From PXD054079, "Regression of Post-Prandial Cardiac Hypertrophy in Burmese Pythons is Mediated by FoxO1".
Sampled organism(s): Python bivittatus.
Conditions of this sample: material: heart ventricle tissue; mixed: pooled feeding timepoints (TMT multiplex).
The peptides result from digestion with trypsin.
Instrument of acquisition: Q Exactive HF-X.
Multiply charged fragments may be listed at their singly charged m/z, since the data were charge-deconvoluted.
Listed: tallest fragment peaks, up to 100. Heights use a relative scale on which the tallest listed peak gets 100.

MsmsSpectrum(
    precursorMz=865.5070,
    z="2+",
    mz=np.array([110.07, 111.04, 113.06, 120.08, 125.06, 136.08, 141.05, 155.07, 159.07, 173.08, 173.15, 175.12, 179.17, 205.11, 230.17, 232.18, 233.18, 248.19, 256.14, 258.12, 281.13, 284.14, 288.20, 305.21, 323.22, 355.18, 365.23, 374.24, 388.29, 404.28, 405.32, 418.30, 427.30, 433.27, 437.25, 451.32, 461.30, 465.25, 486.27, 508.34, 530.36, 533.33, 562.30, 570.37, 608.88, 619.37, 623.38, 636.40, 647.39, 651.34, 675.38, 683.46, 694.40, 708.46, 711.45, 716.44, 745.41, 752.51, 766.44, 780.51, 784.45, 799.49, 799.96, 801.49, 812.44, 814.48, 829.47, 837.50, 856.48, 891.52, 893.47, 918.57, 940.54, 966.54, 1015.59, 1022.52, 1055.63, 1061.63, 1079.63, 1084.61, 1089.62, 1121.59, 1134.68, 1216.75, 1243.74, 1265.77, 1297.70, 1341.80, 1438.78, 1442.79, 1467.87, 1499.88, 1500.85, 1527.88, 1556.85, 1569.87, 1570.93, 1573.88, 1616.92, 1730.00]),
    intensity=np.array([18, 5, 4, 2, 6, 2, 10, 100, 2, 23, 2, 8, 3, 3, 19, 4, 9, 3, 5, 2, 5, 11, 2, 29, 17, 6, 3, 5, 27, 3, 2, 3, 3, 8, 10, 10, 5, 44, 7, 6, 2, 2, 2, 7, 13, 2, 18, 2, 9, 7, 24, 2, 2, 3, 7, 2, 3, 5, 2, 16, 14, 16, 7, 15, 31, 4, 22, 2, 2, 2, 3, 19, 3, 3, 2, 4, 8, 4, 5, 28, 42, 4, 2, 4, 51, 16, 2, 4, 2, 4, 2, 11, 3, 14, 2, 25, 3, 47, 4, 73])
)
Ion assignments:
y4+: 486.27
y5+ +K[TMTpro]: 918.57
y6+ +H: 1055.63
y8+ +PL: 1265.77
b1+ +[TMTpro]-C[Carbamidomethyl]: 465.25
b2+ +P: 562.30
b3+ +L: 675.38
b4+ +H: 812.44
b6+ +K[TMTpro]P: 1341.80
b7+ +W: 1527.88
b8++ +A: 799.96
a1+: 437.25
a3+: 647.39
a4+: 784.45
a7+: 1499.88
precursor+: 1730.00
imm. H: 110.07
cleaved tag: 305.21
Matches:
1. [TMTpro]-C[Carbamidomethyl]PLHK[TMTpro]PWAL, confident
Modifications: a TMTpro tag on the N-terminus, carbamidomethylation on C1 and a TMTpro tag on K5; Molecular formula: C69[13C]14H130N16[15N]4O17S; Calculated mass: 1728.9995 Da; Precursor mass error: -0.0 ppm; Intensity explained: 32%; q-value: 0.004; Protein: Fructose-bisphosphate aldolase (ALDOA, A0A9F2MXU9); Peptide ends: one end was not made by the enzyme; Stretches of unproven order: none